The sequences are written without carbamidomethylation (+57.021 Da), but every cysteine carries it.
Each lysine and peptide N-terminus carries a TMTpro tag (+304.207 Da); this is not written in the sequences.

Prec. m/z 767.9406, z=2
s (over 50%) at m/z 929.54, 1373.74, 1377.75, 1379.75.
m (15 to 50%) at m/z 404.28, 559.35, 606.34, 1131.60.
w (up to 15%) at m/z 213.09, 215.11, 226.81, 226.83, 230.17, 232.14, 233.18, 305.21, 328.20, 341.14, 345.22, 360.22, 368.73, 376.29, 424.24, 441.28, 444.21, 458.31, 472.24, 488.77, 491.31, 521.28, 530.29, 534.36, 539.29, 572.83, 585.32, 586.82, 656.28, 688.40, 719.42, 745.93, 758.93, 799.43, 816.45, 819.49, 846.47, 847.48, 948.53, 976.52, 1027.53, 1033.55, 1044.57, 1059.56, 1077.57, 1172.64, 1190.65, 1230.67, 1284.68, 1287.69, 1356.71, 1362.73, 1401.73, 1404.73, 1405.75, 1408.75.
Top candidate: VSDLQETLIGR
Probability: 0.99
Theoretical neutral mass: 1533.8687 Da | Mass error: -1.3 ppm | Matched intensity: 46% | Bonds covered: 9 of 10 | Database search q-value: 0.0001 | Observed mass: 1533.867 Da | Residues the ladder does not order: G10-R11
Labelled peaks:
mz,ion
215.11,y(2)-NH3
232.14,y(2)
305.21,intact tag
328.20,y(3)-NH3
345.22,y(3)
376.29,a(1)
404.28,b(1)
441.28,y(4)-NH3
444.21,int SDLQ
458.31,y(4)
472.24,int LQET
491.31,b(2)
559.35,y(5)
606.34,b(3)
688.40,y(6)
719.42,b(4)
758.93,parent-H2O 2+
799.43,y(7)-NH3
816.45,y(7)
847.48,b(5)
929.54,y(8)
948.53,a(6)
976.52,b(6)
1027.53,y(9)-NH3
1044.57,y(9)
1059.56,b(7)-H2O
1077.57,b(7)
1131.60,y(10)
1172.64,b(8)-H2O
1190.65,b(8)

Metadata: Digestion was done with trypsin. MS/MS acquired on Orbitrap Fusion Lumos.